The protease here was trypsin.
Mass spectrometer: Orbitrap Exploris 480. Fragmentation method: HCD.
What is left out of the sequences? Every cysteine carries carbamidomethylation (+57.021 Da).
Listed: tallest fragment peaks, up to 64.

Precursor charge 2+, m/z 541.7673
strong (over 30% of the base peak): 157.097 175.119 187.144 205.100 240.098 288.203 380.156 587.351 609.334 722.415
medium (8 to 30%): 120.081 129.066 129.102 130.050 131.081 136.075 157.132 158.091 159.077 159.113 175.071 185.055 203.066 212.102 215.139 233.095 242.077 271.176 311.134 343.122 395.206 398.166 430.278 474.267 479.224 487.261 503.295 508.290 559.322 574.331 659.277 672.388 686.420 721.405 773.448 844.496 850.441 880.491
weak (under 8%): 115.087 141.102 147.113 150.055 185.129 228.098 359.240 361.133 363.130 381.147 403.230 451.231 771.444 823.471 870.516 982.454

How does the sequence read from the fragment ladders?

The precursor at m/z 541.7673 with charge 2+ has a neutral mass of 1081.520 Da.

y series, C-terminal residue first, counted from water plus a proton (19.018):
y1 175.119: +156.101 = R
y2 288.203: +113.084 = L/I
y3 359.240: +71.037 = A
y5 503.295: +144.055 = a gap that may be G + S (this step gives no order)
y6 574.331: +71.036 = A
y7 721.405: +147.074 = F
y8 850.441: +129.036 = E
MH+ exceeds the last y ion by 232.09, corresponding to a gap that may be M + T (this step gives no order)

Combined: [232.09 Da]EFA[144.055 Da]ALR. These steps give only the mass of each gap. L stands for leucine or isoleucine, which have the same mass.

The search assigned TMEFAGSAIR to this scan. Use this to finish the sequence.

- TM: calculated 232.088, observed 232.09
- GS: calculated 144.053, observed 144.055
The whole peptide comes to 1081.523 Da, against 1081.520 measured.

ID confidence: very high
Fragment matches:
ion	m/z
y1	175.119
y2	288.203
y3	359.240
y5	503.295
y6	574.331
y7	721.405
y8	850.441
b2	233.095
y1-17	158.091
y2-17	271.176
a2	205.100
imm(F)	120.081